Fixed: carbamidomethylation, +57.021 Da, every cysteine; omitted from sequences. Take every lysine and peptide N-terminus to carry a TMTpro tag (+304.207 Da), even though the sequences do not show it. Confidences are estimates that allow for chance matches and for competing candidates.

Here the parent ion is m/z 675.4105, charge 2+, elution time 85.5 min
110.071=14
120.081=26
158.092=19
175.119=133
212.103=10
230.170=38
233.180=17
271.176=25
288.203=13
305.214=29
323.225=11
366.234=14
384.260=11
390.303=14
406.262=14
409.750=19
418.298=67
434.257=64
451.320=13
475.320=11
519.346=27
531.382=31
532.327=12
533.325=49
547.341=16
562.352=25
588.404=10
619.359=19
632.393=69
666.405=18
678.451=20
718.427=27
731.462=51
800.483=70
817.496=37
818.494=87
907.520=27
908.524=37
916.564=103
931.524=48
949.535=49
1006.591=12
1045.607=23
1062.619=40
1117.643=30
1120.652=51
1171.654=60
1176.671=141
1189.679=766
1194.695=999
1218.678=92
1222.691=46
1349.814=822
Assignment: EVVVSMLLR
Probability: 0.99
Theoretical neutral mass: 1348.8073 Da; Mass error: -0.6 ppm; Share of listed intensity explained: 40%; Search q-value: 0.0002; Organism: Rattus norvegicus
Ion assignments: 158.092 = y1-17, 175.119 = y1, 271.176 = y2-17, 288.203 = y2, 305.214 = cleaved tag, 384.260 = y3-17, 406.262 = a1, 434.257 = b1, 532.327 = y4, 533.325 = b2, 619.359 = y5, 632.393 = b3, 666.405 = parent-18^2, 718.427 = y6, 731.462 = b4, 800.483 = b5-18, 817.496 = y7, 818.494 = b5, 916.564 = y8, 931.524 = b6-18, 949.535 = b6, 1062.619 = b7, 1349.814 = parent

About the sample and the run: Species sampled: Rattus norvegicus. The sample: material: hippocampus; time: young adult (8 weeks old at start); tmt mix: ethanol gavage and water gavage rats; fraction: 17. Enzymatic digestion was performed using trypsin. Acquired on Q Exactive HF.